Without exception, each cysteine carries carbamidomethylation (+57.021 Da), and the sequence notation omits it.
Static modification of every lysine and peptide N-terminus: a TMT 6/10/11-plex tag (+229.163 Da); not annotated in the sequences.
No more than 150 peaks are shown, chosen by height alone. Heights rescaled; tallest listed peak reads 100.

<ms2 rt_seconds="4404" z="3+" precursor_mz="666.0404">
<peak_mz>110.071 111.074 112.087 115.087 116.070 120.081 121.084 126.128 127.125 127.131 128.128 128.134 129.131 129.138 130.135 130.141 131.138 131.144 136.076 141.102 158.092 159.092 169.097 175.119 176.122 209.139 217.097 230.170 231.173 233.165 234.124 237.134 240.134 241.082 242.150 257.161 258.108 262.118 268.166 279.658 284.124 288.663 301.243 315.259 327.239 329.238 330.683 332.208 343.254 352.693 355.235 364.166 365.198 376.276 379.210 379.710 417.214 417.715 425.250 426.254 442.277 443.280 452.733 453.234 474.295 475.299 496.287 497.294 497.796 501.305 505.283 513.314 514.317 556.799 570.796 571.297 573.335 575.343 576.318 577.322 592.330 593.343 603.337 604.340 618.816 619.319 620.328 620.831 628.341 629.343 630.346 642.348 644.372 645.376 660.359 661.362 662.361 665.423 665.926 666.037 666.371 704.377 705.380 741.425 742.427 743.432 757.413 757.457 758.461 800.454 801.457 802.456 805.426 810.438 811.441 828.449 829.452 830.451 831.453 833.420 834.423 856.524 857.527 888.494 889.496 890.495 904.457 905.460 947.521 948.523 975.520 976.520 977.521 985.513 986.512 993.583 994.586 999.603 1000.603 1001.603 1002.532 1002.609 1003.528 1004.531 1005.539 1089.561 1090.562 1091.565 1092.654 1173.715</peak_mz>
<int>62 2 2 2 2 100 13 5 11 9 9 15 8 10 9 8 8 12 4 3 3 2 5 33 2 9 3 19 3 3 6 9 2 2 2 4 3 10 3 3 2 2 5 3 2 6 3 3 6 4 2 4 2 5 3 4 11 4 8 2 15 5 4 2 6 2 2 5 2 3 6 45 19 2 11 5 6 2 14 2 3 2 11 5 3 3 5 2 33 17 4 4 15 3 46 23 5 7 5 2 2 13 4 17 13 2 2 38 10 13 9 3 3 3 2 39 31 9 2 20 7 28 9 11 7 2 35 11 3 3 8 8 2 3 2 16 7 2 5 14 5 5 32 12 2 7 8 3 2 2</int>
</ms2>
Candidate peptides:
- SSTAQEAVHVIAGLLDR - 99%
PTMs: only the fixed ones; Chemical formula: C83[13C]4H147N24[15N]O28; Monoisotopic mass: 1995.0952 Da; Mass error: +2.1 ppm; Share of listed intensity explained: 47%; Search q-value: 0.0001; Protein match: Secernin-2 (Scrn2, Q8VCA8); Position in protein: 125-141; Protein's organism: Mus musculus
Fragment matches:
110.071 → imm. H
111.074 → imm. H 13C
112.087 → imm. R-NH3
126.128 → reporter ion
127.125 → reporter ion
127.131 → reporter ion
128.128 → reporter ion
128.134 → reporter ion
129.131 → reporter ion
129.138 → reporter ion
130.135 → reporter ion
130.141 → reporter ion
131.138 → reporter ion
131.144 → reporter ion
158.092 → y1-NH3
175.119 → y1
176.122 → y1 13C
209.139 → internal VH-CO
230.170 → tag ion
231.173 → tag ion 13C
237.134 → internal VH
242.150 → internal IAG
258.108 → internal QE
355.235 → internal IAGL
497.294 → y9 2+
497.796 → y9 2+ 13C
505.283 → b3
570.796 → b9 2+
571.297 → b9 2+ 13C
573.335 → y5
576.318 → b4
577.322 → b4 13C
620.328 → b10 2+
620.831 → b10 2+ 13C
644.372 → y6
645.376 → y6 13C
660.359 → p-NH3 3+
666.037 → p 3+
666.371 → p 3+ 13C
704.377 → b5
705.380 → b5 13C
757.457 → y7
758.461 → y7 13C
805.426 → a6
833.420 → b6
834.423 → b6 13C
856.524 → y8
857.527 → y8 13C
904.457 → b7
905.460 → b7 13C
985.513 → b8-H2O
986.512 → b8-H2O 13C
993.583 → y9
994.586 → y9 13C
1003.528 → b8
1004.531 → b8 13C
1005.539 → b8 13C2
1092.654 → y10

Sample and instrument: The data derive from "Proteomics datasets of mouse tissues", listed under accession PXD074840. Organism(s): Mus musculus. Tissue lysis in RIPA, acetone precipitation, trypsin digestion, TMT11plex labelling, ZIC-HILIC glycopeptide enrichment; Vanquish Neo nanoLC, Orbitrap Exploris 240, DDA stepped HCD. Conditions of this sample: strain: C57BL/6N; sex: male and female mixed in TMT set. The proteins were cleaved with trypsin. These are HCD spectra acquired on Orbitrap Exploris 240.